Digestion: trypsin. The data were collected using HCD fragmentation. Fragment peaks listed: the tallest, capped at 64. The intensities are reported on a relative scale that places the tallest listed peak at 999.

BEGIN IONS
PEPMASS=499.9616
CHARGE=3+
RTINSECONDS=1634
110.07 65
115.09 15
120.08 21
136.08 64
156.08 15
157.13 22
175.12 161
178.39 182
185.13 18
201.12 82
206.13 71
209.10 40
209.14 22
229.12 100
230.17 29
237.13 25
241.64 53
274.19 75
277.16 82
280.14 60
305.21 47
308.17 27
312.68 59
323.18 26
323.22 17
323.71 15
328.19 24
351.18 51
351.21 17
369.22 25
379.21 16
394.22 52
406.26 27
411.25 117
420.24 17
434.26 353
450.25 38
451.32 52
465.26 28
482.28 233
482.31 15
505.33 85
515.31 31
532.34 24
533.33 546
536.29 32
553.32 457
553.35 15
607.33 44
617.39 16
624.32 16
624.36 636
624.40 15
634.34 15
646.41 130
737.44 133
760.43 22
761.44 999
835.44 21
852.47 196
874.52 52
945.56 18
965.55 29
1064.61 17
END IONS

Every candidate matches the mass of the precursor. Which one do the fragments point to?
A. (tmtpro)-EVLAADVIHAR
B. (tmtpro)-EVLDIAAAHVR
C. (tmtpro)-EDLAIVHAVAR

Answer B: (tmtpro)-EVLDIAAAHVR.

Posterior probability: 99%
Identified fragments:
| m/z | ion |
|---|---|
| 110.07 | Imm-H |
| 157.13 | internal IA-CO |
| 175.12 | y1 |
| 185.13 | internal IA |
| 201.12 | internal LD-CO |
| 206.13 | y3++ |
| 209.10 | internal AH |
| 209.14 | internal HV-CO |
| 229.12 | internal LD |
| 237.13 | internal HV |
| 241.64 | y4++ |
| 274.19 | y2 |
| 277.16 | y5++ |
| 280.14 | internal AAH |
| 305.21 | intact tag |
| 308.17 | internal AHV |
| 312.68 | y6++ |
| 328.19 | internal VLD |
| 351.18 | internal AAAH |
| 369.22 | y7++ |
| 379.21 | internal AAHV |
| 394.22 | y3-NH3 |
| 406.26 | a1 |
| 411.25 | y3 |
| 434.26 | b1 |
| 465.26 | y4-NH3 |
| 482.28 | y4 |
| 505.33 | a2 |
| 515.31 | b2-H2O |
| 533.33 | b2 |
| 536.29 | y5-NH3 |
| 553.32 | y5 |
| 607.33 | y6-NH3 |
| 624.36 | y6 |
| 646.41 | b3 |
| 737.44 | y7 |
| 761.44 | b4 |
| 835.44 | y8-NH3 |
| 852.47 | y8 |
| 874.52 | b5 |
| 945.56 | b6 |
| 965.55 | y9 |
| 1064.61 | y10 |